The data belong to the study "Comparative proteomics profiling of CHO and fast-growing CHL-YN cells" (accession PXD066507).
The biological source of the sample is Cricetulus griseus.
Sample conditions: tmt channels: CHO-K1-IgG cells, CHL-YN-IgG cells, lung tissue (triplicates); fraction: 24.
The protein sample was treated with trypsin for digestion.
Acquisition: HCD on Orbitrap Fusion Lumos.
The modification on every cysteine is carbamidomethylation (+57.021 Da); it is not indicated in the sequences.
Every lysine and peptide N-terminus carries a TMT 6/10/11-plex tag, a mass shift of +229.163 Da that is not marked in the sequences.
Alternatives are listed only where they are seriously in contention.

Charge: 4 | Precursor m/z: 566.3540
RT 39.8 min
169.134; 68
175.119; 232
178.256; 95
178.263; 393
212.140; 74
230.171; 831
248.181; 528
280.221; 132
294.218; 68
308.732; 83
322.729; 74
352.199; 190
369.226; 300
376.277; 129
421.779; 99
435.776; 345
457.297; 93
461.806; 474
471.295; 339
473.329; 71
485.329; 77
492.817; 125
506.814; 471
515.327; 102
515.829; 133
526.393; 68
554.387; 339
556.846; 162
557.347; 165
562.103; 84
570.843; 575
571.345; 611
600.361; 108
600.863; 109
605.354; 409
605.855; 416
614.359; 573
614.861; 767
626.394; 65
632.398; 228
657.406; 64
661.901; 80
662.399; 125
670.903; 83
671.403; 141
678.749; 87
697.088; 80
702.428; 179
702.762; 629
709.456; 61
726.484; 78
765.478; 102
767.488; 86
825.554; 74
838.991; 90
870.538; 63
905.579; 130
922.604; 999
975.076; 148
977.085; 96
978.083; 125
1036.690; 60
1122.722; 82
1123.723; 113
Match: KGPEAAQSIPVKPPR
Certainty: high
Mods: only the fixed ones | Chemical formula: C94[13C]12H179N24[15N]3O26 | Precursor mass error: +1.8 ppm | Explained intensity: 64% | Backbone bonds with an ion: 12 of 14 | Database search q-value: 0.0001
Matched peaks:
y1 175.12
whole tag 230.17
b1++ 294.22
b2++ 322.73
y3-NH3 352.20
y3 369.23
b4++ 435.78
y6++ 461.81
b5++ 471.30
b6++ 506.81
int PVK 554.39
parent-NH3++++ 562.10
b7++ 570.84
b7++ iso1 571.35
b8-H2O++ 605.35
b8-H2O++ iso1 605.86
b8++ 614.36
b8++ iso1 614.86
b9-H2O++ 661.90
b9-H2O++ iso1 662.40
b9++ 670.90
y4-NH3 709.46
y4 726.48
y5 825.55
y6-NH3 905.58
y6 922.60
y8 1122.72
y8 iso1 1123.72